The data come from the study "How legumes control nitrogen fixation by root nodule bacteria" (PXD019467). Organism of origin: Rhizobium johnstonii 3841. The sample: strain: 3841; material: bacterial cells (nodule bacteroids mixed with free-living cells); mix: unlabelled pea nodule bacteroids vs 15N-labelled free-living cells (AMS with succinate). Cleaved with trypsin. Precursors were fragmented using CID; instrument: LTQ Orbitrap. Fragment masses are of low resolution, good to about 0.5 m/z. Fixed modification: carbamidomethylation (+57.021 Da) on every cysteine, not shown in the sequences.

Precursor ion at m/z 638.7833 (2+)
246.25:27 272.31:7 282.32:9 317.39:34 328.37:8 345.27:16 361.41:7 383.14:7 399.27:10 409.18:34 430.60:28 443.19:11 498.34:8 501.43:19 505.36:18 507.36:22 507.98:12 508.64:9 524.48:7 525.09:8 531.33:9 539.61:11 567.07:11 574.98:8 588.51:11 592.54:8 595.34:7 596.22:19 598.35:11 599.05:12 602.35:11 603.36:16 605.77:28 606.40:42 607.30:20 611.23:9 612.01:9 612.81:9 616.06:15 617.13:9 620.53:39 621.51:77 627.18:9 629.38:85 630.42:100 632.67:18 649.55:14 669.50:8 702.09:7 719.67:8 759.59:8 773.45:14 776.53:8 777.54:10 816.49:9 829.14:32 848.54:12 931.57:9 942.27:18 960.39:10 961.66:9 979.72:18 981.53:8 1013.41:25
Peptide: ESEDGEEALAAR (secure, 99%)
PTMs: none; Molecular formula: C50H81N15O24; Theoretical neutral mass: 1275.5579 Da; Intensity explained: 26%; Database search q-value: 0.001; Source protein: YicC family protein (RL1562, Q1MJ03); Location: 120-131; Protein's organism: Rhizobium johnstonii; Order not fixed by the main ion series: E1-E3, A8-L9, A11-R12
Annotation: 630.42 is y6 | 409.18 is y8^2 | 317.39 is y3 | 246.25 is y2 | 1013.41 is b10-H2O | 501.43 is y5 | 443.19 is b4-H2O | 960.39 is b9 | 816.49 is y8 | 931.57 is y9 | 759.59 is y7 | 328.37 is b3-H2O